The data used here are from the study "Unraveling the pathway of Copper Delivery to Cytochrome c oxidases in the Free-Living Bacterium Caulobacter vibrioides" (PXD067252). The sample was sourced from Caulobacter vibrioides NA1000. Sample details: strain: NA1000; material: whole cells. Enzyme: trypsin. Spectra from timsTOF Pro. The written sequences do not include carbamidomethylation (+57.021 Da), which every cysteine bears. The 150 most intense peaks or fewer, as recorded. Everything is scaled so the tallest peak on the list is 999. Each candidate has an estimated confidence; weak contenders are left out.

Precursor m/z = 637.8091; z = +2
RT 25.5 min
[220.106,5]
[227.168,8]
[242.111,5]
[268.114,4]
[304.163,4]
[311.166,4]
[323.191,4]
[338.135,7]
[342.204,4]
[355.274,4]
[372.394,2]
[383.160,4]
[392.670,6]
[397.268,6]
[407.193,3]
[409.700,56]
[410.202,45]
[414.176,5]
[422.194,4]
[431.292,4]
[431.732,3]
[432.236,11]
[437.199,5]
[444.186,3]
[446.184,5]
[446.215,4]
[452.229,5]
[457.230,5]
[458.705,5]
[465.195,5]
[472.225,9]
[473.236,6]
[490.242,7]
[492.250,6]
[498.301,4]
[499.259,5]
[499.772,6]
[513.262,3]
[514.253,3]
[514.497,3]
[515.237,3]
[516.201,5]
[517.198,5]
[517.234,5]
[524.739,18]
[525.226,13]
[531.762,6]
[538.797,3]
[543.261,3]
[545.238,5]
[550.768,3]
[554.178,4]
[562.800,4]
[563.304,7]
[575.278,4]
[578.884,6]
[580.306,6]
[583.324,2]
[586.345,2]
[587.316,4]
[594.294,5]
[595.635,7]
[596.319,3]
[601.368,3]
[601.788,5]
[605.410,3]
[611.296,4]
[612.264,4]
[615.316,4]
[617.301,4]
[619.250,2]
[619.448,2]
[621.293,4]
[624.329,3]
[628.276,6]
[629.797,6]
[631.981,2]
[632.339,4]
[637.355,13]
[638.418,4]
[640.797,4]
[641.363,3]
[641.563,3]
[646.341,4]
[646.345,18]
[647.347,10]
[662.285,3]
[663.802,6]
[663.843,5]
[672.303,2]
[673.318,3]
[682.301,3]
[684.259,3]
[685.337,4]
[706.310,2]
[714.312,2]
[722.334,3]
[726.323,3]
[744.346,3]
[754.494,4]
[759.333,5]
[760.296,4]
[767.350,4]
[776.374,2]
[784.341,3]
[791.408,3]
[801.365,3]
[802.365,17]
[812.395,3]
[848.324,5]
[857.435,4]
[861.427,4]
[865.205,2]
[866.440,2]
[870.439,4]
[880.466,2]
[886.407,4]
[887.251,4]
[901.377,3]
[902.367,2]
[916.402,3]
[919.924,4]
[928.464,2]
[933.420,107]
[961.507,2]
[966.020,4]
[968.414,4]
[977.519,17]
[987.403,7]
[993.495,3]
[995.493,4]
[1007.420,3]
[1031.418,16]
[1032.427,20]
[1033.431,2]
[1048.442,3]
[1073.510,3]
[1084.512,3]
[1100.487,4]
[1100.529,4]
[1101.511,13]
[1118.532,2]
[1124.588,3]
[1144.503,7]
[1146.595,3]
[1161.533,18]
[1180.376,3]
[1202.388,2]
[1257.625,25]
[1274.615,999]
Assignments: y2 304.163, b3 342.204, y6(2+) 409.700, y6(2+)+i 410.202, b4 457.230, y7-NH3(2+) 458.705, y3-H2O 472.225, y3 490.242, b5 514.253, y4 646.345, y4+i 647.347, y5-NH3 744.346, y6-NH3 801.365, y7-NH3 916.402, y7 933.420, y8-NH3 1031.418, y8-NH3+i 1032.427, y8-NH3+2i 1033.431, y8 1048.442, b9 1100.487, y9-NH3 1144.503, y9 1161.533, parent 1274.615
Best hit: LLDN(+0.98)GDRWER
Chance of being right: 90%
Elemental formula: C54H83N17O19
Monoisotopic mass: 1273.6051 Da
Matched intensity: 69%
Backbone bonds with an ion: 9 of 9
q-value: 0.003
Protein: NADH-quinone oxidoreductase subunit I (nuoI, Q9A6Y4)
Position in protein: 141-150
Organism: Caulobacter vibrioides
Residues whose order the peaks leave open: none